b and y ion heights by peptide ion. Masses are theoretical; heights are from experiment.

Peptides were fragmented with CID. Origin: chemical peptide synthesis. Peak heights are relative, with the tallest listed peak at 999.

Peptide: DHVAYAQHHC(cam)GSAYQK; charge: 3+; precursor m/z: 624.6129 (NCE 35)
212.103 1 b4++
253.093 217 b2+
255.140 1 y4++
275.171 10 y2+
298.656 1 y5++
327.166 1 y6++
329.153 2 b6++
352.162 138 b3+
407.182 5 y7++
423.199 37 b4+
438.235 15 y3+
461.712 9 b8++
475.711 115 y8++
509.272 9 y4+
530.241 24 b9++
544.241 40 y9++
586.262 327 b5+
596.304 29 y5+
608.270 44 y10++
610.257 42 b10++
638.767 5 b11++
643.788 91 y11++
653.325 39 y6+
657.299 19 b6+
682.283 7 b12++
717.802 26 b13++
725.320 251 y12++
760.839 999 y13++
785.358 47 b7+
799.334 57 b14++
810.373 808 y14++
813.356 79 y7+
863.363 121 b15++
922.417 24 b8+
950.415 45 y8+
1059.475 3 b9+
1087.474 13 y9+
1215.532 2 y10+
1219.506 1 b10+
1276.528 1 b11+
1286.569 1 y11+
1449.633 1 y12+

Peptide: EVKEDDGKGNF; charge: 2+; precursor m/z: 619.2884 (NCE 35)
229.118 33 b2+
261.637 4 y5++
280.129 63 y2+
301.145 12 b5++
319.151 11 y6++
337.151 57 y3+
357.213 51 b3+
358.659 8 b6++
376.664 3 y7++
387.169 3 b7++
451.217 24 b8++
465.246 64 y4+
486.256 116 b4+
505.233 908 y9++
522.267 562 y5+
536.749 422 b10++
554.767 999 y10++
601.283 711 b5+
637.294 292 y6+
716.310 237 b6+
752.321 268 y7+
773.331 10 b7+
881.364 397 y8+
901.426 123 b8+
958.448 21 b9+
1009.458 119 y9+
1072.491 18 b10+

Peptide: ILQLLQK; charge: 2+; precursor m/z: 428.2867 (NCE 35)
147.113 28 y1+
227.175 307 b2+
251.173 2 y4++
275.171 29 y2+
315.203 20 y5++
355.234 97 b3+
371.745 28 y6++
388.255 55 y3+
468.318 36 b4+
501.340 157 y4+
581.402 56 b5+
629.398 999 y5+
709.461 69 b6+
742.482 103 y6+

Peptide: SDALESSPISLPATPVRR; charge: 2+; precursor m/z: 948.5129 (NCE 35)
274.103 2 b3+
331.220 1 y2+
387.187 2 b4+
430.288 2 y3+
498.801 4 y9++
516.230 5 b5+
527.341 4 y4+
555.343 1 y10++
603.870 38 y11++
628.389 4 y5+
647.385 26 y12++
690.902 180 y13++
699.426 5 y6+
755.423 19 y14++
787.347 2 b8+
796.479 28 y7+
811.965 15 y15++
847.483 999 y16++
861.457 5 b17++
900.431 15 b9+
904.997 12 y17++
909.563 20 y8+
987.463 5 b10+
996.595 9 y9+
1100.547 5 b11+
1109.679 2 y10+
1197.600 1 b12+
1206.732 10 y11+
1268.637 2 b13+
1293.764 4 y12+
1369.685 3 b14+
1380.796 1 y13+
1466.737 1 b15+
1509.838 1 y14+
1565.806 1 b16+
1622.922 1 y15+
1693.960 2 y16+
1721.907 25 b17+

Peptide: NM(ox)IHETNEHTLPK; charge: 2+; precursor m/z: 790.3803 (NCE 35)
244.166 225 y2+
262.086 211 b2+
357.250 103 y3+
375.170 204 b3+
458.297 326 y4+
493.206 18 b8++
512.229 126 b4+
595.356 320 y5+
603.299 650 y10++
612.259 273 b10++
641.271 293 b5+
659.841 379 y11++
668.801 192 b11++
717.328 52 b12++
724.399 999 y6+
742.319 579 b6+
838.442 141 y7+
856.362 169 b7+
939.489 197 y8+
985.404 194 b8+
1068.532 772 y9+
1205.591 756 y10+
1223.511 242 b10+
1318.675 639 y11+
1336.595 960 b11+
1433.648 47 b12+

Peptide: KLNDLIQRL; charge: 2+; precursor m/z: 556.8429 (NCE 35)
236.132 1 b4++
242.186 78 b2+
265.176 1 y4++
288.203 97 y2+
292.674 1 b5++
349.216 2 b6++
356.229 42 b3+
379.232 2 y6++
413.245 2 b7++
416.262 327 y3+
436.253 35 y7++
471.256 417 b4+
491.296 221 b8++
529.346 519 y4+
584.340 88 b5+
642.430 859 y5+
697.424 111 b6+
757.457 287 y6+
825.483 52 b7+
871.500 999 y7+
981.584 1 b8+
984.584 667 y8+

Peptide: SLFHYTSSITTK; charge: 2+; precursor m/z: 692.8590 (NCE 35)
201.123 11 b2+
248.160 39 y2+
348.192 17 b3+
349.208 92 y3+
375.184 1 b6++
418.701 3 b7++
462.217 32 b8++
462.292 32 y4+
485.251 233 b4+
519.267 825 y9++
549.324 66 y5+
569.282 15 b10++
592.801 859 y10++
636.356 143 y6+
648.314 269 b5+
649.343 114 y11++
737.404 607 y7+
749.362 72 b6+
836.394 51 b7+
900.467 999 y8+
923.426 33 b8+
1036.510 48 b9+
1037.526 329 y9+
1137.557 52 b10+
1184.595 83 y10+
1238.605 24 b11+

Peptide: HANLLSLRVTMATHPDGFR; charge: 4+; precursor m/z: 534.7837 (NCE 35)
162.077 5 b3++
175.119 29 y1+
190.108 2 y3++
209.103 114 b2+
243.454 13 y6+++
275.161 17 b5++
277.137 13 y7+++
296.148 430 y5++
300.816 9 y8+++
322.187 14 y2+
323.146 30 b3+
335.538 29 b9+++
344.496 17 y9+++
364.677 112 y6++
369.221 23 b10+++
375.219 27 b7++
378.178 28 y10+++
379.209 320 y3+
411.201 23 y11+++
412.901 29 b11+++
415.201 46 y7++
436.230 72 b4+
436.580 72 b12+++
453.269 99 b8++
463.235 63 y12+++
470.262 80 b13+++
494.236 144 y4+
502.804 77 b9++
515.949 346 b14+++
516.240 327 y9++
529.940 46 y14+++
548.300 139 b15+++
549.314 60 b5+
553.327 57 b10++
566.764 29 y10++
567.635 169 y15+++
586.642 126 b16+++
591.289 999 y5+
605.330 180 y16+++
616.298 69 y11++
618.848 75 b11++
643.344 910 y17+++
654.366 321 b12++
654.672 321 b18+++
667.023 643 y18+++
694.349 154 y12++
704.890 694 b13++
749.430 33 b7+
773.420 169 b14++
794.407 24 y14++
829.395 15 y7+
850.949 27 y15++
879.459 8 b16++
900.432 3 y8+
905.532 10 b8+
907.491 54 y16++
964.512 2 y17++
981.504 5 b18++
1004.600 6 b9+
1031.473 4 y9+
1105.648 6 b10+
1231.589 1 y11+
1236.688 5 b11+
1307.725 6 b12+
1408.773 13 b13+

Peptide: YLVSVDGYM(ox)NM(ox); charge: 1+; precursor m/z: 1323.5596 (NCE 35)
427.132 172 y3+
463.255 11 b4+
562.324 23 b5+
590.195 119 y4+
647.216 437 y5+
677.350 102 b6+
734.372 25 b7+
762.243 675 y6+
861.312 286 y7+
897.435 109 b8+
948.344 999 y8+
1044.471 111 b9+
1047.412 356 y9+
1158.514 413 b10+
1160.496 37 y10+

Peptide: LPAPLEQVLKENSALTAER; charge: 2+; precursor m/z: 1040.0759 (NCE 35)
304.162 6 y2+
375.199 14 y3+
379.234 16 b4+
476.246 50 y4+
492.318 9 b5+
545.337 3 b10++
589.330 42 y5+
616.336 8 y11++
621.361 38 b6+
660.367 49 y6+
665.870 4 y12++
666.880 2 b12++
710.396 4 b13++
729.899 28 y13++
745.914 9 b14++
747.400 66 y7+
749.419 34 b7+
794.420 43 y14++
802.456 14 b15++
848.488 114 b8+
850.963 12 y15++
861.442 181 y8+
888.499 13 b17++
899.489 999 y16++
935.007 362 y17++
953.020 24 b18++
961.572 85 b9+
983.534 253 y18++
990.485 357 y9+
1089.667 68 b10+
1118.580 276 y10+
1218.709 52 b11+
1231.664 326 y11+
1330.733 155 y12+
1332.752 44 b12+
1419.784 20 b13+
1458.791 138 y13+
1490.821 31 b14+
1587.834 37 y14+
1603.905 36 b15+
1700.918 13 y15+
1704.953 29 b16+
1775.990 12 b17+
1797.970 54 y16+
1869.008 38 y17+
1905.033 41 b18+

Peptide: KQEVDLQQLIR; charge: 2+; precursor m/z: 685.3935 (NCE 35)
257.161 71 b2+
288.203 140 y2+
329.206 10 y5++
357.195 89 b6++
385.748 9 y6++
386.203 76 b3+
401.287 168 y3+
421.224 11 b7++
443.261 4 y7++
485.254 165 b8++
485.272 165 b4+
492.795 24 y8++
529.346 285 y4+
557.317 12 y9++
598.338 11 b10++
600.299 483 b5+
621.346 234 y10++
657.404 424 y5+
713.383 96 b6+
770.488 871 y6+
841.441 86 b7+
885.515 974 y7+
969.500 59 b8+
984.584 579 y8+
1082.584 82 b9+
1113.626 999 y9+
1195.668 160 b10+
1241.685 574 y10+